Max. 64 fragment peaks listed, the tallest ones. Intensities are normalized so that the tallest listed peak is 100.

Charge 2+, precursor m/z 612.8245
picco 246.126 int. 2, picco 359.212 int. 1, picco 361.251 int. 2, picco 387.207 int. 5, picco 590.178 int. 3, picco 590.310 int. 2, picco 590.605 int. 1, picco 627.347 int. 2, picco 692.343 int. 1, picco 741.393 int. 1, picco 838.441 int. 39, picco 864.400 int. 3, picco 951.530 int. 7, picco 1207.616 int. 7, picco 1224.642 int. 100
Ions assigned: 246.126 -> a2+; 359.212 -> a3+; 361.251 -> y2+; 387.207 -> b3+; 627.347 -> y4+; 692.343 -> internal-PNHEK[hydroxyisobutyryl]; 741.393 -> y5+; 838.441 -> y6+; 864.400 -> b7+; 951.530 -> y7+; 1224.642 -> p+
Best candidate: C[Carbamidomethyl]IIPNHEK[hydroxyisobutyryl]K [85%]
Mods: carbamidomethylation on C1 and hydroxyisobutyrylation on K8
Monoisotopic mass: 1223.6332 Da
Mass error: +1.0 ppm
Matched intensity: 93%
Bonds covered: 5 of 8
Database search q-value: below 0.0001
Source protein: Myosin-9 (Myh9, Q8VDD5)
Position in protein: 671-679
Order not fixed by the main ion series: C1-I2, H6-E7, K8-K9

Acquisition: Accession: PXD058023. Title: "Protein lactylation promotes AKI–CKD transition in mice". The sample under study is from Mus musculus. The sample: material: kidney. Enzyme: trypsin. Recorded on timsTOF Pro. Charge deconvolution was applied to those fragments whose charge was readable.